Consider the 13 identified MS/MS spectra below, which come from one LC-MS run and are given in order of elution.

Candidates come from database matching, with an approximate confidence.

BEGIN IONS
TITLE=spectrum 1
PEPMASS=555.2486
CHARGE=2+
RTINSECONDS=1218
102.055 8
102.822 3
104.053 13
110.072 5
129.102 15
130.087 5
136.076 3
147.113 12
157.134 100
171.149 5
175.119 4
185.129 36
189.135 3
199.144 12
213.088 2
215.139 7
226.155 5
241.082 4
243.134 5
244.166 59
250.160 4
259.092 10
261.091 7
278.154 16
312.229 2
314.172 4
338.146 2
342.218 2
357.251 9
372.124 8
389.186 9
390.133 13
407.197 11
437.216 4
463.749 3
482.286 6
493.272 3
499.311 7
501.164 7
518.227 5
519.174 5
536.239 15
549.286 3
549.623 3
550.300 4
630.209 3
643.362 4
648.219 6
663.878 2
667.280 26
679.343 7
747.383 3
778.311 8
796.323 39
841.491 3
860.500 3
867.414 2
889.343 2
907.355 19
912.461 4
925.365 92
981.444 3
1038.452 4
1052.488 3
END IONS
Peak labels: 157.134 is a2, 925.365 is y7, 796.323 is y6, 185.129 is b2, 667.280 is y5, 907.355 is y7-H2O, 278.154 is y2, 129.102 is y1-H2O, 536.239 is y4, 390.133 is int(EEM), 104.053 is M immonium, 147.113 is y1, 407.197 is y3, 259.092 is int(EE), 389.186 is y3-H2O, 778.311 is y6-H2O, 102.055 is E immonium, 372.124 is int(EEM-H2O), 215.139 is int(LE-CO), 261.091 is int(EM), 518.227 is y4-H2O, 519.174 is int(EEME), 243.134 is int(LE), 130.087 is y1-NH3, 1038.452 is y8, 241.082 is int(EE-H2O), 314.172 is b3
Proposed sequence: ALEEMEEMK - firm, 99%
Theoretical neutral mass: 1108.4780 Da; Intensity explained: 71%; Cleavages seen: 8 of 8; Order not fixed by the main ion series: none

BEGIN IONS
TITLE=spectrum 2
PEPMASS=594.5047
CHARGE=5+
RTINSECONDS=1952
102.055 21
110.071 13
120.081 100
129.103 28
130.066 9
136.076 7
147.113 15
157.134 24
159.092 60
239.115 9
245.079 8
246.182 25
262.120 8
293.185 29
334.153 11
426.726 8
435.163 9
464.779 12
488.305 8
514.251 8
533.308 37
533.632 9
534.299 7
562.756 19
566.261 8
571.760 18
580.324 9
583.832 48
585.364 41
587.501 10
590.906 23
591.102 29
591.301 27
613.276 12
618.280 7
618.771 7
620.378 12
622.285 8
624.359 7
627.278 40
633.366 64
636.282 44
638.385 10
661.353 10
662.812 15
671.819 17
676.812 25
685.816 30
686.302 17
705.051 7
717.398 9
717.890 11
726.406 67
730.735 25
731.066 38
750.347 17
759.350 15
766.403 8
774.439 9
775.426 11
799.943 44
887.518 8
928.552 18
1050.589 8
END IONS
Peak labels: 120.081 is F immonium, 726.406 is y13^2, 633.366 is y12^2, 159.092 is W immonium, 583.832 is y11^2, 799.943 is y14^2, 636.282 is b11^2, 585.364 is y5, 627.278 is b11-H2O^2, 533.308 is y10^2, 685.816 is b12^2, 591.102 is precursor-NH3^5, 293.185 is y5^2, 129.103 is y1-H2O, 591.301 is precursor-NH3^5 M+1, 676.812 is b12-H2O^2, 246.182 is y2, 590.906 is precursor-H2O^5, 102.055 is a1, 562.756 is b10-H2O^2, 928.552 is y9, 571.760 is b10^2, 750.347 is b13-H2O^2, 147.113 is y1, 759.350 is b13^2, 110.071 is H immonium, 464.779 is y9^2, 334.153 is int(FW), 717.890 is y13-NH3^2, 717.398 is y13-H2O^2, 435.163 is b4-H2O, 239.115 is int(TH), 533.632 is y14^3, 488.305 is y4, 566.261 is b5, 514.251 is b9^2, 245.079 is int(ED), 624.359 is y12-H2O^2
Proposed sequence: EGEHIKGFEDEVFWVTHGGKTPLEVK - firm, 99%
Theoretical neutral mass: 2967.4767 Da; Intensity explained: 76%; Cleavages seen: 14 of 25; Order not fixed by the main ion series: E1-I5, K6-E9, G18-T21, L23-E24

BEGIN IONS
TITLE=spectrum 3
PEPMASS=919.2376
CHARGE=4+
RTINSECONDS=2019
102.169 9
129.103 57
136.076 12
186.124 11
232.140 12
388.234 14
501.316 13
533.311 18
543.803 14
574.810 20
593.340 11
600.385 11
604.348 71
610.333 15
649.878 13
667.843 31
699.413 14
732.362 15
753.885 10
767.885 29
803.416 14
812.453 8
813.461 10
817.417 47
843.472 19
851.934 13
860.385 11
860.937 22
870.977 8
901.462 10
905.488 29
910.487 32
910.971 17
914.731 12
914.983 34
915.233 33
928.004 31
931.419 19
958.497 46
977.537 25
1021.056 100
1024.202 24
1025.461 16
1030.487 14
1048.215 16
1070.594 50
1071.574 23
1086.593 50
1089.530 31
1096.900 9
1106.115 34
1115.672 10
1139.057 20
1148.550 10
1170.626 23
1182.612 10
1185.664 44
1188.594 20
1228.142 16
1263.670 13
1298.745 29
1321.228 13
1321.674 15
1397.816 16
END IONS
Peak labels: 1021.056 is y19^2, 604.348 is b6, 1086.593 is y10, 1070.594 is y20^2, 817.417 is b16^2, 958.497 is y9, 1185.664 is y11, 1106.115 is y21^2, 914.983 is precursor-NH3^4, 915.233 is precursor-NH3^4 M+1, 1089.530 is b21^2, 667.843 is b13^2, 928.004 is y17^2, 905.488 is b9, 767.885 is b15^2, 1298.745 is y12, 977.537 is y18^2, 1024.202 is y29^3, 1170.626 is y22^2, 860.937 is b17^2, 574.810 is b11^2, 1188.594 is b23^2, 1139.057 is b22^2, 843.472 is y8, 533.311 is b5, 1228.142 is y23^2, 1397.816 is y13, 732.362 is b14^2, 610.333 is b12^2, 388.234 is y4, 543.803 is y10^2, 699.413 is y13^2, 501.316 is y5, 851.934 is b17-H2O^2, 649.878 is y12^2, 1263.670 is y24^2, 232.140 is y2, 914.731 is precursor-H2O^4, 186.124 is b2, 593.340 is y11^2, 600.385 is y6, 813.461 is y15^2, 1182.612 is y34^3, 901.462 is b18-H2O^2, 1096.900 is y31^3, 870.977 is y16^2
Proposed sequence: KGSLFAPGFKDADEAVSVNDEVVIVKDNEVLGVGR - firm, 99%
Theoretical neutral mass: 3672.8999 Da; Intensity explained: 79%; Cleavages seen: 27 of 34; Order not fixed by the main ion series: S3-L4, P7-F9, K10-D11, N28-E29, G32-V33, G34-R35

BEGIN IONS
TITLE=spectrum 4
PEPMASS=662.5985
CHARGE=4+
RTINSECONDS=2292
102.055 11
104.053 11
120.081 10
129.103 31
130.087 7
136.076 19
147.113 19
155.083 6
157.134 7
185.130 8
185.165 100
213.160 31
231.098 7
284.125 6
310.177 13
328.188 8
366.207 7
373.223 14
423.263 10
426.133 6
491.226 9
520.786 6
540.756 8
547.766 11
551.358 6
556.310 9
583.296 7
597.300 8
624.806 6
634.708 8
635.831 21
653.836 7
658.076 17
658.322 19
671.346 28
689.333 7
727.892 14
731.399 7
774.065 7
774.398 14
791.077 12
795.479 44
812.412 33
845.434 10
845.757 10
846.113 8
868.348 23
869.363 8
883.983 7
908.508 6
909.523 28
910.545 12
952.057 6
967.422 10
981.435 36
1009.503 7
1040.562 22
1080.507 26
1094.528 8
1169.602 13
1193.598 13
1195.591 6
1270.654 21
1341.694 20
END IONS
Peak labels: 185.165 is a2, 795.479 is y6, 812.412 is y21^3, 129.103 is y1-H2O, 213.160 is b2, 671.346 is y11^2, 909.523 is y7, 1080.507 is b10, 1040.562 is y8, 1270.654 is y10, 635.831 is y10^2, 1341.694 is y11, 136.076 is Y immonium, 147.113 is y1, 727.892 is y12^2, 373.223 is int(PFK), 774.398 is y20^3 M+1, 1169.602 is y9, 1193.598 is b11, 310.177 is y2, 102.055 is E immonium, 104.053 is M immonium, 423.263 is y3, 845.434 is y22^3, 120.081 is F immonium, 540.756 is b10^2, 328.188 is b3, 597.300 is b11^2, 185.130 is int(AI), 653.836 is b12^2, 883.983 is y16^2, 130.087 is y1-NH3, 774.065 is y20^3, 231.098 is int(TE), 157.134 is int(AI-CO), 551.358 is y4, 520.786 is y8^2, 426.133 is int(DYM(ox))
Proposed sequence: LVDYM(ox)DKGAAIIATEMNPFKLYK - firm, 99%
Theoretical neutral mass: 2646.3437 Da; Intensity explained: 71%; Cleavages seen: 16 of 22; Order not fixed by the main ion series: Y4-K7, G8-A10, P18-F19

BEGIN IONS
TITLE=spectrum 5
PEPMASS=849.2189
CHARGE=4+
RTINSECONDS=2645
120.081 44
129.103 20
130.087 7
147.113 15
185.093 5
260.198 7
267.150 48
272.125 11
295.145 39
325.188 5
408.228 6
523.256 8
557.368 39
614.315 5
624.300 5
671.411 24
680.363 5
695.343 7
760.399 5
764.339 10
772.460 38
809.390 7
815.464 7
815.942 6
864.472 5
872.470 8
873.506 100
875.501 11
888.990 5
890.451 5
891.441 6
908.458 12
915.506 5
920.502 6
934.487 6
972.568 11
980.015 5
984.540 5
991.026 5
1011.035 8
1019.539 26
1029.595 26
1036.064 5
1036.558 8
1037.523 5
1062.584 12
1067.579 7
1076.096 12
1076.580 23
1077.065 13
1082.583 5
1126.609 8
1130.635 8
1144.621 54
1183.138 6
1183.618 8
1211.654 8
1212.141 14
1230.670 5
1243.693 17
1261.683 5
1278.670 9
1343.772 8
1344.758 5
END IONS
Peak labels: 873.506 is y8, 1144.621 is y11, 267.150 is a2, 120.081 is F immonium, 295.145 is b2, 557.368 is y5, 772.460 is y7, 1029.595 is y10, 1019.539 is b18^2, 671.411 is y6, 129.103 is y1-H2O, 1243.693 is y12, 147.113 is y1, 908.458 is b8, 972.568 is y9, 272.125 is int(VDG), 1278.670 is b11, 1211.654 is b22^2, 1126.609 is y11-H2O, 1011.035 is b18-NH3^2, 523.256 is b4, 809.390 is b7, 695.343 is b6, 130.087 is y1-NH3, 1067.579 is b19-NH3^2, 260.198 is y2, 408.228 is b3, 934.487 is b16^2, 1183.138 is b21^2, 624.300 is b5, 890.451 is b8-H2O, 991.026 is b17^2, 185.093 is int(PS)
Proposed sequence: FFLDTANVEKIKEFNALGLVDGVTTNPSLIK - firm, 99%
Theoretical neutral mass: 3392.8232 Da; Intensity explained: 73%; Cleavages seen: 21 of 30; Order not fixed by the main ion series: E9-I11, K12-A16, P27-L29

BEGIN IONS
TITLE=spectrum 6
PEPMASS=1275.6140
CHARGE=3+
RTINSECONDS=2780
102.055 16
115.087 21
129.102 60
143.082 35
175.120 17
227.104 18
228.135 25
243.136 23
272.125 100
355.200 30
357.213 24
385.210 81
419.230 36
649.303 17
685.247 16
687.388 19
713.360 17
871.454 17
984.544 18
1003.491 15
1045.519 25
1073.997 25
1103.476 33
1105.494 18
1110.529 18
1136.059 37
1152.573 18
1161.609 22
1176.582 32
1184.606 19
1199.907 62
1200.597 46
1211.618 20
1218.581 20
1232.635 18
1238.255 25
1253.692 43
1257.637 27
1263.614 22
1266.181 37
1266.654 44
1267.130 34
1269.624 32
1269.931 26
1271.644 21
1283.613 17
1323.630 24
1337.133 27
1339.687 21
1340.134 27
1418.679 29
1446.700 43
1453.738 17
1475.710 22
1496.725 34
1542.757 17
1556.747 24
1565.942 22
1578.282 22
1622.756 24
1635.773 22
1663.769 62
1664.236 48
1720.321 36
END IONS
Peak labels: 1199.907 is y29^3, 129.102 is y1-H2O, 1136.059 is y18^2, 1176.582 is y10, 1269.624 is precursor-H2O^3, 1418.679 is y23^2, 1337.133 is y22^2, 1269.931 is precursor-NH3^3, 1073.997 is b17^2, 228.135 is b2, 1045.519 is y9, 1323.630 is y11, 1556.747 is y25^2, 1152.573 is b9, 713.360 is b6, 102.055 is E immonium
Proposed sequence: INPEKMYLYTADDWKYDLLEFMNENAEKNVK - good, 90%
Theoretical neutral mass: 3823.8113 Da; Intensity explained: 26%; Cleavages seen: 9 of 30; Order not fixed by the main ion series: I1-N2, P3-M6, Y7-L8, T10-D13, W14-D17, L18-E20, N23-K31

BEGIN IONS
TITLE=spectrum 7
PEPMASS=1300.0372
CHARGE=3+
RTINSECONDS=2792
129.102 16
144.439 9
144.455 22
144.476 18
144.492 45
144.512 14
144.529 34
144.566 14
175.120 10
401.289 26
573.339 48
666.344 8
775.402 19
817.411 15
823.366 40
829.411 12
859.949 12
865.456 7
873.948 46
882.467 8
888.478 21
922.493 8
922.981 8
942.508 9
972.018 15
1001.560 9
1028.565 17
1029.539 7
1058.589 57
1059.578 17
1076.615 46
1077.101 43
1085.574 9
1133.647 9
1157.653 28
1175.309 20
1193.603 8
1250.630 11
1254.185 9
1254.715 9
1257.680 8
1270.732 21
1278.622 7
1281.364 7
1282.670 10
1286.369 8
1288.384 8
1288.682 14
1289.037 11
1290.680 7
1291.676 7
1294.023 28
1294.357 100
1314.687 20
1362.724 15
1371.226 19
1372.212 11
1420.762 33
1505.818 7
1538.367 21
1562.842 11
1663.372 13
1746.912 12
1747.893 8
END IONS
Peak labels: 1294.357 is precursor-NH3^3, 1058.589 is y10, 573.339 is y5, 1076.615 is y20^2, 873.948 is b15^2, 823.366 is b7, 1420.762 is b25^2, 1157.653 is y11, 1294.023 is precursor-H2O^3, 401.289 is y3, 888.478 is y8, 1538.367 is y28^2, 1270.732 is y12, 1175.309 is y32^3, 1314.687 is b23^2, 1371.226 is b24^2, 775.402 is y7, 1028.565 is b18^2, 972.018 is b17^2, 1362.724 is b24-NH3^2, 817.411 is b14^2, 1663.372 is b30^2, 1746.912 is b15, 1250.630 is b22^2, 175.120 is y1, 1001.560 is y9, 1085.574 is b19^2, 1254.185 is y23^2, 1193.603 is b21^2, 922.493 is b16^2, 1505.818 is b27^2, 1278.622 is b11
Proposed sequence: KMDLYGDGREIINQLPVINSENKLVGILSDGDILR - firm, 99%
Theoretical neutral mass: 3897.0670 Da; Intensity explained: 64%; Cleavages seen: 21 of 34; Order not fixed by the main ion series: K1-D3, L4-D7, G8-I11, N13-Q14, S20-E21, S29-D30, G31-D32

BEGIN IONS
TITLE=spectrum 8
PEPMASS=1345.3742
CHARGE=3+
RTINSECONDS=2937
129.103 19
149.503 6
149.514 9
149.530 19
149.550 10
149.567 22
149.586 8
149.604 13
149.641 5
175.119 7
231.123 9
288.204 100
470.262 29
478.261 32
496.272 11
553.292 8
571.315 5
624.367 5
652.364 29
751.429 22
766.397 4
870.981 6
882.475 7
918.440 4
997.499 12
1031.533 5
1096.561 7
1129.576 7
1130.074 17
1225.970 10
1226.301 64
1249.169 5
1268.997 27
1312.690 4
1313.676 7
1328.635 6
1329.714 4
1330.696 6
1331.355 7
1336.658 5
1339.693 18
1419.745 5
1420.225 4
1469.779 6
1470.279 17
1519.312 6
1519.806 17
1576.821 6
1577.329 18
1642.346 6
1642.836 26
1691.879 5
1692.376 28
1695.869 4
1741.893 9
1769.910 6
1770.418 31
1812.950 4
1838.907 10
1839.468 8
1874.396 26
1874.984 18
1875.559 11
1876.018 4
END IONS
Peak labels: 288.204 is y2, 652.364 is b6, 751.429 is b7, 1339.693 is precursor-NH3^3, 1577.329 is y30^2 M+1, 1470.279 is y28^2 M+1, 1519.806 is y29^2 M+1, 997.499 is b9, 496.272 is b4, 1225.970 is y35^3, 553.292 is b5, 882.475 is b8, 175.119 is y1, 1096.561 is b10, 1642.346 is y31^2, 1576.821 is y30^2, 1519.312 is y29^2, 1469.779 is y28^2, 1769.910 is y34^2, 870.981 is y17^2, 1691.879 is y32^2, 624.367 is a6, 571.315 is y5, 1312.690 is y25^2
Proposed sequence: MVKHGVVMDVTNVEQALIAEEAGATAVMALERVPADIR - good, 90%
Theoretical neutral mass: 4033.0799 Da; Intensity explained: 39%; Cleavages seen: 13 of 37; Order not fixed by the main ion series: M1-K3, T11-V13, E14-E21, A22-V33, P34-D36

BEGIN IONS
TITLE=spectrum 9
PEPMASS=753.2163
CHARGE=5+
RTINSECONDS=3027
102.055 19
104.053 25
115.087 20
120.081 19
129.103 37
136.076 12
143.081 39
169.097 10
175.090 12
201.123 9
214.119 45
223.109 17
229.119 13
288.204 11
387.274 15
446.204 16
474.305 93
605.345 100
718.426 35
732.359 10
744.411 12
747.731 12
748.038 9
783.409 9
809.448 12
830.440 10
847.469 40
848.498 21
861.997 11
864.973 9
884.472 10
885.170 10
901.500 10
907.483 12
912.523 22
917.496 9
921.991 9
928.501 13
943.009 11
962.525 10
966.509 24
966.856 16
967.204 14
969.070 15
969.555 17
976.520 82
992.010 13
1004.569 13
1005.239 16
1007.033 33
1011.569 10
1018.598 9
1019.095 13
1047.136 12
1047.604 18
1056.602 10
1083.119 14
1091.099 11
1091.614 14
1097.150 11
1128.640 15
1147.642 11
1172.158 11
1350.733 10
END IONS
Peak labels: 605.345 is y5, 474.305 is y4, 976.520 is y8, 214.119 is b3, 847.469 is y7, 143.081 is b2, 718.426 is y6, 104.053 is M immonium, 115.087 is a2, 102.055 is E immonium, 387.274 is y3, 1004.569 is y28^3, 992.010 is y18-H2O^2, 229.119 is int(VE), 136.076 is Y immonium, 288.204 is y2, 1056.602 is y30^3, 830.440 is y7-NH3, 201.123 is int(TV)
Proposed sequence: AAAMSYGVLTGATVKIVKNKNGLVDNAVEELMSVLR - good, 90%
Theoretical neutral mass: 3761.0220 Da; Intensity explained: 49%; Cleavages seen: 11 of 35; Order not fixed by the main ion series: M4-Y6, G7-V8, L9-V28, L35-R36

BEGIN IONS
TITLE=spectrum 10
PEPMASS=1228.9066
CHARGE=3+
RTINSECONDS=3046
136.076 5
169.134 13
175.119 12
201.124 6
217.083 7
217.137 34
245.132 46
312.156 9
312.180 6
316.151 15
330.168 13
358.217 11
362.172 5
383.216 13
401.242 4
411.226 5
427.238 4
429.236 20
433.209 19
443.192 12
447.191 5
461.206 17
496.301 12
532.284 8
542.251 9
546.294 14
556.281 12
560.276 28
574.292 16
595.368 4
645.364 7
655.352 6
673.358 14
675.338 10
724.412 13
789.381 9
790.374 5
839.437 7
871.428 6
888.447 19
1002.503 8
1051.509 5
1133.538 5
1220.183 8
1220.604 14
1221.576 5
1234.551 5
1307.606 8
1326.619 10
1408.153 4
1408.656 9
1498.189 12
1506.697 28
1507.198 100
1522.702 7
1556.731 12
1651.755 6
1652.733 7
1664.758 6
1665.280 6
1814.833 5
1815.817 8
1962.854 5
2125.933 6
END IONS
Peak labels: 245.132 is b2, 217.137 is a2, 1506.697 is y25^2, 429.236 is int(ISEV), 433.209 is int(PTYA), 461.206 is int(MISE), 574.292 is b5, 316.151 is int(SEV), 546.294 is a5, 673.358 is b6, 330.168 is int(ISE), 724.412 is y6, 383.216 is y3, 496.301 is y4, 556.281 is b5-H2O, 175.119 is y1, 1498.189 is y25-NH3^2, 358.217 is b3, 675.338 is int(PTYAIE), 312.156 is int(ISE-H2O), 1408.656 is y12, 1002.503 is y8, 1307.606 is y11, 645.364 is a6, 1522.702 is y13, 839.437 is y7, 312.180 is y2, 655.352 is b6-H2O, 1651.755 is y14, 362.172 is int(PTY), 1133.538 is y9, 136.076 is Y immonium, 427.238 is b4-H2O, 595.368 is y5
Proposed sequence: IMISEVPTYAIENVYFYENTSSMYDEVLAHR - good, 90%
Theoretical neutral mass: 3683.7164 Da; Intensity explained: 56%; Cleavages seen: 17 of 30; Order not fixed by the main ion series: I1-M2, S4-E5, P7-Y17

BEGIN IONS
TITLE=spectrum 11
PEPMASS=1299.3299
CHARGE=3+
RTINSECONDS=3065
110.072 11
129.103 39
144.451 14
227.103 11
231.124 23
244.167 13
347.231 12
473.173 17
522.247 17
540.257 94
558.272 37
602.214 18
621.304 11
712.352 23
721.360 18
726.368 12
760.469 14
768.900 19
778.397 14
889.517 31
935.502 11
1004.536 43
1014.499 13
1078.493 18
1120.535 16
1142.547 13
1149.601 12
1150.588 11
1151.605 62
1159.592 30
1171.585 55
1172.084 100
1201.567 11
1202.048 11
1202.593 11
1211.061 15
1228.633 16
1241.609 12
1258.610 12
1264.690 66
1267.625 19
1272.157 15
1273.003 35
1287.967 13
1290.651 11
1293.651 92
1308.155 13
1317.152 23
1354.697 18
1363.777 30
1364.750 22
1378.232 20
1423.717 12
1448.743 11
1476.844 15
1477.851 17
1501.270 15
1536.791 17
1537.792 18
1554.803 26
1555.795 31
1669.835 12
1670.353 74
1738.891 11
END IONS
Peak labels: 1172.084 is y20^2 M+1, 540.257 is b4-H2O, 1293.651 is precursor-NH3^3, 1264.690 is y11, 1151.605 is y10, 1171.585 is y20^2, 1004.536 is y9, 129.103 is y1-H2O, 558.272 is b4, 1555.795 is b14 M+1, 889.517 is y8, 1363.777 is y12, 1554.803 is b14, 712.352 is b13-H2O^2, 768.900 is b14-H2O^2, 1537.792 is b14-NH3, 1078.493 is b19^2, 602.214 is int(PEMDE), 721.360 is b13^2, 1354.697 is b12, 1477.851 is y13 M+1, 473.173 is int(PEMD), 1536.791 is b14-H2O, 1120.535 is b20-NH3^2, 1476.844 is y13, 760.469 is y7, 1142.547 is b10, 347.231 is y3, 1258.610 is b22-NH3^2, 1241.609 is b11, 1423.717 is b13-H2O, 726.368 is b6, 1669.835 is y30^2, 1202.048 is b21-NH3^2, 227.103 is int(PE), 110.072 is H immonium, 1201.567 is b21-H2O^2, 935.502 is y16^2, 621.304 is b11^2
Proposed sequence: EYKHPAGLMDVLSIPEMDETYLVLFDESGRISLK - firm, 99%
Theoretical neutral mass: 3894.9424 Da; Intensity explained: 70%; Cleavages seen: 17 of 33; Order not fixed by the main ion series: E1-H4, P5-A6, G7-D10, P15-D18, T20-Y21, S28-I31, S32-K34

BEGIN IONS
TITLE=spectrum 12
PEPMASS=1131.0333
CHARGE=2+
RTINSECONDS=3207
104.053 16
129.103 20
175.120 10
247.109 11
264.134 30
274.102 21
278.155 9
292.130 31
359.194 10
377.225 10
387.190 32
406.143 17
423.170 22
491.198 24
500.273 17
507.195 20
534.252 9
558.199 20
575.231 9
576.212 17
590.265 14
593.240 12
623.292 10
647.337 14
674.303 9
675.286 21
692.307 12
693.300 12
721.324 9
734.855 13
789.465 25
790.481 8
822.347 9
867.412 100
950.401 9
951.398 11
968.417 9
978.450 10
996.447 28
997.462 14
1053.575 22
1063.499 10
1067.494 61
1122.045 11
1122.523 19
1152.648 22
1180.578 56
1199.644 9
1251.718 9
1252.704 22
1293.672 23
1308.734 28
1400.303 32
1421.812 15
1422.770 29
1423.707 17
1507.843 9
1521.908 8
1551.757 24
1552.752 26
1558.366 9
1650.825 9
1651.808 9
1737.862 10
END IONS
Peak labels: 867.412 is y7, 1067.494 is y9, 1180.578 is y10, 292.130 is b2, 264.134 is a2, 996.447 is y8, 1552.752 is y13 M+1, 1551.757 is y13, 491.198 is int(PFMD), 1293.672 is y11, 423.170 is b3, 507.195 is b4-NH3, 129.103 is y1-H2O, 1122.523 is precursor-NH3^2, 406.143 is b3-NH3, 104.053 is M immonium, 647.337 is y11^2, 590.265 is int(PFMDV), 593.240 is b5-H2O, 692.307 is b6-H2O, 693.300 is b6-NH3, 1122.045 is precursor-H2O^2, 951.398 is b8-NH3, 377.225 is y3, 1063.499 is b9-H2O, 623.292 is y5, 1737.862 is y15, 978.450 is y8-H2O, 968.417 is b8, 822.347 is b7-NH3, 1650.825 is y14, 950.401 is b8-H2O, 534.252 is y9^2, 278.155 is y2
Proposed sequence: QYMTSVEEIIAEPFMDVMK - firm, 99%
Theoretical neutral mass: 2260.0466 Da; Intensity explained: 59%; Cleavages seen: 13 of 18; Order not fixed by the main ion series: Q1-Y2, P13-F14, M15-D16, M18-K19

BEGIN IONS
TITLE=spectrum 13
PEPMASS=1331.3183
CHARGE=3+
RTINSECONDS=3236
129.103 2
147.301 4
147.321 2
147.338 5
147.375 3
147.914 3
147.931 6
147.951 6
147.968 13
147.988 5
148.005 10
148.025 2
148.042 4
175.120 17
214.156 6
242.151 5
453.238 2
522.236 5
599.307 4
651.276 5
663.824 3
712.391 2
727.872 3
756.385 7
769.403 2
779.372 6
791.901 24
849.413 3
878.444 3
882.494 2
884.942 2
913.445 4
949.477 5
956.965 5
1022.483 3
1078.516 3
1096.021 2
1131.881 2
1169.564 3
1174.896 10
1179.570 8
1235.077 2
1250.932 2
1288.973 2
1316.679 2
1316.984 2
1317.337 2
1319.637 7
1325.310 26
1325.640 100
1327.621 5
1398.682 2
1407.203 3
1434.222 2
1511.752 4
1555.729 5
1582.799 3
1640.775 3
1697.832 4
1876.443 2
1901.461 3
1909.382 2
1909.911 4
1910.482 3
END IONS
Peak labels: 1325.640 is precursor-NH3^3, 1325.310 is precursor-H2O^3, 791.901 is y14^2, 175.120 is y1, 1179.570 is y10, 756.385 is y13^2, 214.156 is a2, 779.372 is y6, 949.477 is y8, 242.151 is b2, 956.965 is y18^2, 522.236 is y4, 1555.729 is y28^2, 651.276 is y5, 913.445 is y17^2, 1511.752 is y13, 1697.832 is y15, 599.307 is b5, 878.444 is y7, 1078.516 is y9, 727.872 is y12^2, 849.413 is y15^2, 1407.203 is b26^2, 1022.483 is y19^2, 1640.775 is y30^2, 1169.564 is y21^2, 663.824 is y11^2, 1582.799 is y14, 1250.932 is y34^3, 1235.077 is y22^2, 769.403 is b7, 1096.021 is y20^2, 882.494 is b8, 1398.682 is b26-NH3^2, 884.942 is y16^2, 712.391 is b6, 453.238 is b4-NH3
Proposed sequence: QILDELGIGGERLEMFFMSGADAGKFTEAVKEMTDR - firm, 99%
Theoretical neutral mass: 3990.9166 Da; Intensity explained: 72%; Cleavages seen: 25 of 35; Order not fixed by the main ion series: Q1-I2, L3-E5, G9-E14, M33-D35

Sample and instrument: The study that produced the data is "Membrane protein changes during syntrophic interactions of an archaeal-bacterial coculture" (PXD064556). The study's record names Nitratidesulfovibrio vulgaris str. Hildenborough and Methanococcus maripaludis S2. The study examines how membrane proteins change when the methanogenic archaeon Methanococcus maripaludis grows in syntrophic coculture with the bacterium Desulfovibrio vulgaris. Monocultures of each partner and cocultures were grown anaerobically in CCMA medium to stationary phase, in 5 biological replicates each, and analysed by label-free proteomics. The sample: treatment: monoculture; material: whole cells; medium: CCMA medium, anaerobic, 37 °C; time: stationary phase. The proteins had been digested by trypsin. Tandem mass spectra were obtained on Orbitrap Exploris 480 by means of HCD fragmentation.